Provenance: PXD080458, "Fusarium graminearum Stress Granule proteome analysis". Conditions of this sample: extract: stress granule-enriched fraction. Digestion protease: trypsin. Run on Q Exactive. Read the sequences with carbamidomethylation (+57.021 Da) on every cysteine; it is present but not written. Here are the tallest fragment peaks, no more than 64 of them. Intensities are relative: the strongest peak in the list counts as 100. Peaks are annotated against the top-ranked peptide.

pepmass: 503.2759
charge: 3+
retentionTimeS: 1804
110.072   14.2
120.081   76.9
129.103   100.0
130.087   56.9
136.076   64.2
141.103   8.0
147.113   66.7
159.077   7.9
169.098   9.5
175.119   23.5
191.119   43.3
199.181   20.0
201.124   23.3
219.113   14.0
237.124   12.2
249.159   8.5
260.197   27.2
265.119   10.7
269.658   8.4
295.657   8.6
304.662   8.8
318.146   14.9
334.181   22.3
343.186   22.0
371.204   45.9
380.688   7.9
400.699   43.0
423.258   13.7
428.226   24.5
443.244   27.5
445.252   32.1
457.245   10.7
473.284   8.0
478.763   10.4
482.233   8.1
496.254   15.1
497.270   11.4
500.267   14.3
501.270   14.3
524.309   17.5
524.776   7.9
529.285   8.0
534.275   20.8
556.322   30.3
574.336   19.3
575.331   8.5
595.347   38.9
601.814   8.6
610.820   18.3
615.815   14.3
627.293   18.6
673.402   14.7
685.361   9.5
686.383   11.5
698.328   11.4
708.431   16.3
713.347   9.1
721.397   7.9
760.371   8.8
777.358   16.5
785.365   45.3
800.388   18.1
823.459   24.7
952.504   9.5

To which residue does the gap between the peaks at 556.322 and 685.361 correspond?
gap=129.039; residue=glutamate (E); residue mass=129.043

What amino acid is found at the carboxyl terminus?
Lysine (K).

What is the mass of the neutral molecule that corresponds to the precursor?
The value is 1506.806 Da, the product of (m/z − 1.00728) and 3.

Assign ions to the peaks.
129.103 [y1-H2O] | 130.087 [y1-NH3] | 136.076 [Imm-Y] | 147.113 [y1] | 237.124 [internal TY-CO] | 260.197 [y2] | 265.119 [internal TY] | 269.658 [b5-H2O^2+] | 334.181 [b6-H2O^2+] | 343.186 [b6^2+] | 371.204 [b3] | 400.699 [b7^2+] | 423.258 [y3] | 428.226 [b4] | 457.245 [b8^2+] | 497.270 [precursor-H2O^3+] | 524.309 [y4] | 534.275 [b10-H2O^2+] | 556.322 [b5] | 595.347 [y5] | 615.815 [b11-H2O^2+] | 685.361 [b6] | 708.431 [y6] | 800.388 [b7] | 823.459 [y7] | 952.504 [y8]

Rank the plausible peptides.
* RVDGKEDIATYIK - 99%

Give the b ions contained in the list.
b3, b4, b5, b6, b7 and b8.

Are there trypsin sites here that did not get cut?
The enzyme failed to cut after R1 and K5, giving a count of 2.